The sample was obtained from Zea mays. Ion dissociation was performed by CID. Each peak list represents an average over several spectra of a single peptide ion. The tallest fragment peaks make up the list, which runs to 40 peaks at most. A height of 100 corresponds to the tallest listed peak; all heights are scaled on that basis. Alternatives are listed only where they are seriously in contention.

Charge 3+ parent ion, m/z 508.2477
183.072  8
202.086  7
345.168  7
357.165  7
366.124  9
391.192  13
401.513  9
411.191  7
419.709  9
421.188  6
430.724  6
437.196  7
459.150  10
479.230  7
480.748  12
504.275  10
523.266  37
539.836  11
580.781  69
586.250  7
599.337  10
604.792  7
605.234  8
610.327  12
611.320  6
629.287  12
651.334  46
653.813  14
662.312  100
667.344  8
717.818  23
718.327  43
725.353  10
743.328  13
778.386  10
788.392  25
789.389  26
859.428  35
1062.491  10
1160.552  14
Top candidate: AQYN[Deamidated]SVAHFLESR
P(correct): 0.99
PTMs: deamidation on N4
Molecular formula: C67H99N19O22
Matched intensity: 60%
Ion assignments: 183.072 -> b2-NH3, 366.124 -> int(YN[Deamidated]S), 391.192 -> y3, 504.275 -> y4, 523.266 -> y9 2+, 580.781 -> y10 2+, 651.334 -> y5, 662.312 -> y11 2+, 717.818 -> y12-NH3 2+, 788.392 -> y6, 789.389 -> y6 isotope, 859.428 -> y7, 1160.552 -> y10